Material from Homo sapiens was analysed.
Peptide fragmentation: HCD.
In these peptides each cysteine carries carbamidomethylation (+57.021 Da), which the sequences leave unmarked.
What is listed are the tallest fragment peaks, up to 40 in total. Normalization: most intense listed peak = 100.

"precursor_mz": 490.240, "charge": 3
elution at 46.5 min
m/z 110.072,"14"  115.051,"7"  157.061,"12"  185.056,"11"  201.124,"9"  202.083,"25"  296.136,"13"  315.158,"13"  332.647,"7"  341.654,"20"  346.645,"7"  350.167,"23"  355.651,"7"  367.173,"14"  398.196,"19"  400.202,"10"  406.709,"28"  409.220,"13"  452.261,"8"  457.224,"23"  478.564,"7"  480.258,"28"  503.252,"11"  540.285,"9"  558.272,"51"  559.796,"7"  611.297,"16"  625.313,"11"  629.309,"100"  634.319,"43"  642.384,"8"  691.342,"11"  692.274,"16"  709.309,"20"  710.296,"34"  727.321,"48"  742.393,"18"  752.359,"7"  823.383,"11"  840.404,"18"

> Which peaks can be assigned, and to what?
400.202  y(3) +HLM
457.224  y(4) +G
558.272  y(5) +T
629.309  y(6) +A
315.158  y(6)++
742.393  y(7) +I
540.285  y(10)++ +HSL
634.319  y(12)++ +GM
691.342  y(13)++ +N
202.083  b(2) +SN
727.321  b(7)
840.404  b(8) +I
611.297  y(6)-H2O
625.313  y(12)-H2O++
185.056  b(2)-NH3
709.309  b(7)-H2O
710.296  b(7)-NH3
355.651  b(7)-NH3++
823.383  b(8)-NH3
201.124  int(SL)
296.136  int(TGH)
367.173  int(ATGH)
409.220  int(TGHL)
110.072  immonium H

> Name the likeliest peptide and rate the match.
SNGMHSLIATGHLM (prob. 99%)

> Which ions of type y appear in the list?
y3, y4, y5, y6, y7, y10, y12 and y13.

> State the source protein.
Pre-rRNA-processing protein TSR1 homolog (TSR1, Q2NL82), residues 672 to 685.

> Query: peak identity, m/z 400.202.
The identity of the m/z 400.202 peak is y(3): the last 3 residues (HLM), charge 1+.

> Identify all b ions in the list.
b2, b7 and b8.